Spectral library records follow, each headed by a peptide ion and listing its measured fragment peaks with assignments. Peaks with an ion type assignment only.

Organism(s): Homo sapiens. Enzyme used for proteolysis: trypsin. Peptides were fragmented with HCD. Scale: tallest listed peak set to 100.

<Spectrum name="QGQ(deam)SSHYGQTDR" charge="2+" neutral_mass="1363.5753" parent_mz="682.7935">
<peakList>
  <peak peak_mz="101.071" int="2" ann="a1"/>
  <peak peak_mz="110.072" int="17" ann="immonium H"/>
  <peak peak_mz="112.087" int="2" ann="immonium R-NH3"/>
  <peak peak_mz="158.092" int="8" ann="a2"/>
  <peak peak_mz="168.076" int="9" ann="b2-H2O"/>
  <peak peak_mz="169.060" int="3" ann="b2-NH3"/>
  <peak peak_mz="175.119" int="37" ann="y1"/>
  <peak peak_mz="186.087" int="4" ann="b2"/>
  <peak peak_mz="225.097" int="2" ann="int SH"/>
  <peak peak_mz="290.145" int="3" ann="y2"/>
  <peak peak_mz="297.119" int="3" ann="b3-H2O"/>
  <peak peak_mz="298.103" int="7" ann="b3-NH3"/>
  <peak peak_mz="315.130" int="3" ann="b3"/>
  <peak peak_mz="384.149" int="3" ann="b4-H2O"/>
  <peak peak_mz="391.193" int="7" ann="y3"/>
  <peak peak_mz="438.702" int="18" ann="y7(2+)"/>
  <peak peak_mz="482.217" int="3" ann="y8(2+)"/>
  <peak peak_mz="519.253" int="2" ann="y4"/>
  <peak peak_mz="525.733" int="3" ann="y9(2+)"/>
  <peak peak_mz="576.273" int="44" ann="y5"/>
  <peak peak_mz="609.227" int="15" ann="b6-NH3"/>
  <peak peak_mz="618.764" int="3" ann="y11(2+)"/>
  <peak peak_mz="626.253" int="2" ann="b6"/>
  <peak peak_mz="673.789" int="61" ann="p-H2O(2+)"/>
  <peak peak_mz="674.284" int="100" ann="p-NH3(2+)"/>
  <peak peak_mz="739.336" int="52" ann="y6"/>
  <peak peak_mz="771.303" int="2" ann="b7-H2O"/>
  <peak peak_mz="772.293" int="6" ann="b7-NH3"/>
  <peak peak_mz="829.311" int="2" ann="b8-NH3"/>
  <peak peak_mz="876.395" int="22" ann="y7"/>
  <peak peak_mz="957.370" int="2" ann="b9-NH3"/>
  <peak peak_mz="963.423" int="13" ann="y8"/>
  <peak peak_mz="1050.458" int="14" ann="y9"/>
  <peak peak_mz="1172.454" int="3" ann="b11-H2O"/>
  <peak peak_mz="1173.449" int="9" ann="b11-NH3"/>
  <peak peak_mz="1179.503" int="6" ann="y10"/>
</peakList>
</Spectrum>
Est. probability: 99%

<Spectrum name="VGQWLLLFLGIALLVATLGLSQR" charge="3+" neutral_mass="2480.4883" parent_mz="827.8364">
<peakList>
  <peak peak_mz="101.071" int="14" ann="immonium Q"/>
  <peak peak_mz="120.081" int="74" ann="immonium F"/>
  <peak peak_mz="129.102" int="14" ann="a2"/>
  <peak peak_mz="143.118" int="14" ann="int LG-CO"/>
  <peak peak_mz="159.092" int="35" ann="immonium W"/>
  <peak peak_mz="171.113" int="12" ann="int LG"/>
  <peak peak_mz="175.119" int="35" ann="y1"/>
  <peak peak_mz="185.165" int="19" ann="int LV-CO"/>
  <peak peak_mz="199.181" int="14" ann="int LL-CO"/>
  <peak peak_mz="213.160" int="15" ann="int LV"/>
  <peak peak_mz="216.098" int="10" ann="int SQ"/>
  <peak peak_mz="227.176" int="16" ann="int LL"/>
  <peak peak_mz="242.151" int="16" ann="int GIA"/>
  <peak peak_mz="261.160" int="14" ann="int LF"/>
  <peak peak_mz="284.197" int="10" ann="int LGI"/>
  <peak peak_mz="285.157" int="30" ann="b3"/>
  <peak peak_mz="300.170" int="10" ann="int WL"/>
  <peak peak_mz="355.233" int="13" ann="int LGIA"/>
  <peak peak_mz="372.167" int="9" ann="int GQW"/>
  <peak peak_mz="390.210" int="26" ann="y3"/>
  <peak peak_mz="486.271" int="15" ann="y4-NH3"/>
  <peak peak_mz="503.297" int="24" ann="y4"/>
  <peak peak_mz="560.316" int="100" ann="y5"/>
  <peak peak_mz="584.319" int="14" ann="b5"/>
  <peak peak_mz="673.404" int="35" ann="y6"/>
  <peak peak_mz="774.449" int="56" ann="y7"/>
  <peak peak_mz="810.487" int="11" ann="b7"/>
  <peak peak_mz="845.486" int="70" ann="y8"/>
  <peak peak_mz="944.550" int="57" ann="y9"/>
  <peak peak_mz="957.555" int="14" ann="b8"/>
  <peak peak_mz="1057.635" int="23" ann="y10"/>
  <peak peak_mz="1127.667" int="27" ann="b10"/>
  <peak peak_mz="1170.708" int="13" ann="y11"/>
  <peak peak_mz="1241.754" int="13" ann="y12"/>
  <peak peak_mz="1311.778" int="12" ann="b12"/>
</peakList>
</Spectrum>
Est. probability: 98%

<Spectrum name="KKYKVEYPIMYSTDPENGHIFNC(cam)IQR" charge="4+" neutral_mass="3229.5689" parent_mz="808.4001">
<peakList>
  <peak peak_mz="227.103" int="9" ann="int PE"/>
  <peak peak_mz="303.180" int="5" ann="y2"/>
  <peak peak_mz="420.267" int="8" ann="b3"/>
  <peak peak_mz="510.290" int="9" ann="b8-NH3(2+)"/>
  <peak peak_mz="518.799" int="26" ann="b8(2+)"/>
  <peak peak_mz="535.228" int="10" ann="int PENGH"/>
  <peak peak_mz="690.333" int="26" ann="y5"/>
  <peak peak_mz="734.354" int="13" ann="y12-NH3(2+)"/>
  <peak peak_mz="742.860" int="100" ann="y12(2+)"/>
  <peak peak_mz="744.353" int="13" ann="y24(4+)"/>
  <peak peak_mz="837.402" int="86" ann="y6"/>
  <peak peak_mz="894.408" int="13" ann="y15(2+)"/>
  <peak peak_mz="894.910" int="27" ann="y15(2+)+i"/>
  <peak peak_mz="939.531" int="33" ann="b7"/>
  <peak peak_mz="950.486" int="50" ann="y7"/>
  <peak peak_mz="1041.463" int="13" ann="y17(2+)"/>
  <peak peak_mz="1144.558" int="12" ann="y9"/>
  <peak peak_mz="1258.612" int="15" ann="y10"/>
  <peak peak_mz="1280.718" int="9" ann="b10"/>
  <peak peak_mz="1387.658" int="9" ann="y11"/>
  <peak peak_mz="1484.707" int="40" ann="y12"/>
</peakList>
</Spectrum>
Est. probability: 99%